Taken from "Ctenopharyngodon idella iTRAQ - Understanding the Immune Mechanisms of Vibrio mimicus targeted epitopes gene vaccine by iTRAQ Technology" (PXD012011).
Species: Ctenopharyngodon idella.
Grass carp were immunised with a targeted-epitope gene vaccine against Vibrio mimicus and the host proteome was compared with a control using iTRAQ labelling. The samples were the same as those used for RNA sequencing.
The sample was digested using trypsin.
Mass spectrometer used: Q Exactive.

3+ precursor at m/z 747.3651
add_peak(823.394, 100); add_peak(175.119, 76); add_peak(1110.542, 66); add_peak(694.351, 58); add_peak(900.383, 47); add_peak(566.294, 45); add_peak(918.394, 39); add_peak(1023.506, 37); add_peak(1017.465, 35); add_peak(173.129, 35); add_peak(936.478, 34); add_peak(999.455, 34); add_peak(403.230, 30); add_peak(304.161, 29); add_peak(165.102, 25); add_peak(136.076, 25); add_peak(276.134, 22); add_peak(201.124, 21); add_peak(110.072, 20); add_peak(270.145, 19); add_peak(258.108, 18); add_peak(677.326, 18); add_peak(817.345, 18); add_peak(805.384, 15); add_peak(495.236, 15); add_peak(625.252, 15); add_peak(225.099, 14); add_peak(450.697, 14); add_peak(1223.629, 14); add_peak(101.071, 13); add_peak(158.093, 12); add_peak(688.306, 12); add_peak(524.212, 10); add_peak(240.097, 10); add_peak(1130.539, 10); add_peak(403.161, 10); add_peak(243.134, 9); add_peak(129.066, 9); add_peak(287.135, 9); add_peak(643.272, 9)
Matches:
#1 FQTSHSETVLSSLEQYVER (confidence 0.99)
Mods: none; Precursor mass error: -1.0 ppm; Bonds covered: 14 of 18; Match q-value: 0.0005; From protein: Endoplasmin (Hsp90, D2KQI8); Location: 513-531; Species: Ctenopharyngodon idella; Precursor neutral mass: 2239.073 Da; Residues the ladder does not order: F1-Q2, T3-S6
Fragment assignments: y6 = 823.394; y1 = 175.119; y9 = 1110.542; y5 = 694.351; b8-H2O = 900.383; y4 = 566.294; b8 = 918.394; y8 = 1023.506; b9 = 1017.465; int. TV-CO = 173.129; y7 = 936.478; b9-H2O = 999.455; y3 = 403.230; y2 = 304.161; imm(Y) = 136.076; b2 = 276.134; int. TV = 201.124; imm(H) = 110.072; int. EQ = 258.108; y5-NH3 = 677.326; b7 = 817.345; y6-H2O = 805.384; int. SH = 225.099; b8-H2O++ = 450.697; y10 = 1223.629; imm(Q) = 101.071; y1-NH3 = 158.093; b6 = 688.306; int. EQ-H2O = 240.097; b10 = 1130.539; int. LE = 243.134; y2-NH3 = 287.135